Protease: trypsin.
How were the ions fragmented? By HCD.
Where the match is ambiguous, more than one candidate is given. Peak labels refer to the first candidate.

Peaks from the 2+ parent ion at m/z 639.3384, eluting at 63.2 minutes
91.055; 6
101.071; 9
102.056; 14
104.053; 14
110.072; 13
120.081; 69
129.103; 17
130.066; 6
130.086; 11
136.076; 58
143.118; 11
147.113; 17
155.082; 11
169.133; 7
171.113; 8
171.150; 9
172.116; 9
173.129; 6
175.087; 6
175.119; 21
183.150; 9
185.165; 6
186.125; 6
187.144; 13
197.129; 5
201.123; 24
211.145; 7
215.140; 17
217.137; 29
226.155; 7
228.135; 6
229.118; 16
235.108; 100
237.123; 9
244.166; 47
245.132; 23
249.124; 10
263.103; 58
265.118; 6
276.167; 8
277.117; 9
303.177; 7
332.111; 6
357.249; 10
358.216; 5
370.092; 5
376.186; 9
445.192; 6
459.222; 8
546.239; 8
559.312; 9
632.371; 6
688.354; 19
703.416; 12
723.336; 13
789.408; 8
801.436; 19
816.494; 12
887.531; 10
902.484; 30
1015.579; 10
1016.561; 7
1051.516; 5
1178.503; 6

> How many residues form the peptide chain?
Length: 11 residues.

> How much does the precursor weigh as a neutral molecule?
Result 1276.662 Da; calc: (m/z − 1.00728) × 2.

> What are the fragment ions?
102.06 imm. E, 120.08 imm. F, 129.10 y1-H2O+, 130.09 y1-NH3+, 147.11 y1+, 183.15 internal-LP-CO, 187.14 internal-LT-CO, 197.13 internal-LT-H2O, 201.12 internal-DL-CO, 211.15 internal-LP, 215.14 internal-LT, 226.16 y2-H2O+, 229.12 internal-DL, 235.11 a2+, 244.17 y2+, 263.10 b2+, 332.11 internal-ESD, 357.25 y3+, 376.19 b3+, 445.19 internal-IESD, 459.22 b4-H2O+, 559.31 y5+, 688.35 y6+, 801.44 y7+, 902.48 y8+

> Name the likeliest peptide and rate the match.
DFLTIESDLPK
Certainty: 99%
Alternative assignments: none in contention

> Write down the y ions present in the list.
y1, y2, y3, y5, y6, y7 and y8.

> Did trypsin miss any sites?
No missed sites.